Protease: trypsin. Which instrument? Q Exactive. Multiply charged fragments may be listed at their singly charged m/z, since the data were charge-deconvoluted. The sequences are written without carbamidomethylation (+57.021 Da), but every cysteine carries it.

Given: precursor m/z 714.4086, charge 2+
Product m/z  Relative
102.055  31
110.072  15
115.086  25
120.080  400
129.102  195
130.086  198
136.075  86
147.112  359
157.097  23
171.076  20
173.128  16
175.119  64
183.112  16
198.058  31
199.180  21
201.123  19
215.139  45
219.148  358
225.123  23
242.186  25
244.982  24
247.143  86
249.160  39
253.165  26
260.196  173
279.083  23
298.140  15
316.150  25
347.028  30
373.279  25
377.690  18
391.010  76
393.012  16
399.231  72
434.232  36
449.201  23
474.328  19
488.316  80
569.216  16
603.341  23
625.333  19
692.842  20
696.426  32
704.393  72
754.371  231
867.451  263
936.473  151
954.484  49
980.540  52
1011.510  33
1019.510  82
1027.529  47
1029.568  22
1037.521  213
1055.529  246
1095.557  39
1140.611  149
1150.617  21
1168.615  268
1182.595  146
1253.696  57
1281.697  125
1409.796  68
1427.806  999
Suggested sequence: [+42.0106]-SIRPEEISTLIK
Conf.: 99%
Competing matches: none close
Mods: acetylation on the N-terminus | Molecular formula: C63H110N16O21 | Monoisotopic mass: 1426.8031 Da | Error: -0.3 ppm | Intensity explained: 63% | Backbone bonds with an ion: 8 of 11 | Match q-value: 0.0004 | Neutral mass: 1426.803 Da | Residues whose order the peaks leave open: S1-R3, P4-E5
Fragment annotation:
| m/z | ion |
|---|---|
| 102.055 | a1 |
| 129.102 | y1-H2O |
| 130.086 | y1-NH3 |
| 147.112 | y1 |
| 173.128 | internal IS-CO |
| 183.112 | internal IS-H2O |
| 201.123 | internal IS |
| 215.139 | a2 |
| 225.123 | b2-H2O |
| 242.186 | y2-H2O |
| 260.196 | y2 |
| 373.279 | y3 |
| 377.690 | b6^2 |
| 399.231 | b3 |
| 434.232 | b7^2 |
| 474.328 | y4 |
| 625.333 | b5 |
| 754.371 | b6 |
| 867.451 | b7 |
| 936.473 | b8-H2O |
| 954.484 | b8 |
| 1029.568 | y9 |
| 1037.521 | b9-H2O |
| 1055.529 | b9 |
| 1150.617 | b10-H2O |
| 1168.615 | b10 |
| 1253.696 | a11 |
| 1281.697 | b11 |
| 1427.806 | precursor |